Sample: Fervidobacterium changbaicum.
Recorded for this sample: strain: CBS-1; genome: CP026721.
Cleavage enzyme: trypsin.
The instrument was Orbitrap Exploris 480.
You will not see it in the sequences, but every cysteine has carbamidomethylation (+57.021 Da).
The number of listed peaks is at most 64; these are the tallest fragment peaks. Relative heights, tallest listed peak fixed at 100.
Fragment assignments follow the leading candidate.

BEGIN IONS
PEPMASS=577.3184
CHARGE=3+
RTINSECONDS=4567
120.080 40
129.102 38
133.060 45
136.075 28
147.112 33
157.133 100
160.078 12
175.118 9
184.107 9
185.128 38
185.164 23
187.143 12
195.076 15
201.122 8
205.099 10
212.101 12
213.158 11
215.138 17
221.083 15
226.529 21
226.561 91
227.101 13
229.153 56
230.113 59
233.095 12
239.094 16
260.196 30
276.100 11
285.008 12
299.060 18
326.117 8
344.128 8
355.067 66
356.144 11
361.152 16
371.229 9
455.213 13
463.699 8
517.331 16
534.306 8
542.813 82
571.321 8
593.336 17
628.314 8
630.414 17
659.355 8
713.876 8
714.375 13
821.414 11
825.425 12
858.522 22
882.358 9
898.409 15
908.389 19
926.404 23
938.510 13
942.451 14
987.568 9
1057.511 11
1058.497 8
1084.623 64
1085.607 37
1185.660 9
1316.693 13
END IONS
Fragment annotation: 157.133 [a2], 542.813 [y9^2], 1084.623 [y9], 129.102 [y1-H2O], 185.128 [b2], 147.112 [y1], 260.196 [y2], 858.522 [y7], 593.336 [y10^2], 630.414 [y5], 361.152 [internal TQM], 517.331 [y4], 714.375 [y12-NH3^2], 455.213 [internal PEEV], 1316.693 [y11], 356.144 [internal PEE], 1185.660 [y10], 987.568 [y8], 371.229 [y3-H2O], 713.876 [y12-H2O^2], 534.306 [y9-NH3^2], 628.314 [b6-H2O]
Suggested sequence: ALTQMTPEEVIKEIK, probability 99%
Modifications: none; Monoisotopic mass: 1728.9332 Da; Precursor mass error: +0.1 ppm; Protein: NADH-quinone oxidoreductase subunit NuoF (CBS1_03035, A0ABX5QRD5); Protein positions: 148-162; Measured neutral mass: 1728.933 Da